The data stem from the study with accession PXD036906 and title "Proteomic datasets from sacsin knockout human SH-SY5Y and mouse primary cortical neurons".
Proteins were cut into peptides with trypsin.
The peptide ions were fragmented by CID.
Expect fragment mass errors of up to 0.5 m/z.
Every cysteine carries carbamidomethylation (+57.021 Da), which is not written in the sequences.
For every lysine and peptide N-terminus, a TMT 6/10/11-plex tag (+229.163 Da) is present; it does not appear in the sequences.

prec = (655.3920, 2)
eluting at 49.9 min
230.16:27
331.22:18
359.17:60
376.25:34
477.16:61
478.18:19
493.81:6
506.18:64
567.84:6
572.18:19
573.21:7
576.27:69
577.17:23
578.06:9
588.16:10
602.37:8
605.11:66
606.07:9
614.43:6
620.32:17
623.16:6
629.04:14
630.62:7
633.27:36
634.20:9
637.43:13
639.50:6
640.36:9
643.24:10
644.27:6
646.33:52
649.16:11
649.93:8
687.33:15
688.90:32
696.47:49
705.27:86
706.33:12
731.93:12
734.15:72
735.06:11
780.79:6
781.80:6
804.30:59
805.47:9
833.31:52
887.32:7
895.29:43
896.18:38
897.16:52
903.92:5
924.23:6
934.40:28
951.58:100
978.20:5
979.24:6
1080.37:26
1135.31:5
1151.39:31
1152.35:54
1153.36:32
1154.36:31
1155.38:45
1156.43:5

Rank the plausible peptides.
1) EFLDVTK, 85%
2) none of these, 15%

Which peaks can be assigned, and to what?
376.25: y1 +K, 477.16: y2 +T, 576.27: y3 +V, 804.30: y5 +LD, 951.58: y6 +F, 359.17: b1 +E, 506.18: b2 +F, 734.15: b4 +LD, 833.31: b5 +V, 934.40: b6 +T, 331.22: a1, 646.33: parent-H2O²⁺, 577.17: y3 13C, 735.06: b4 13C, 805.47: y5 13C

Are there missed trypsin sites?
There are none.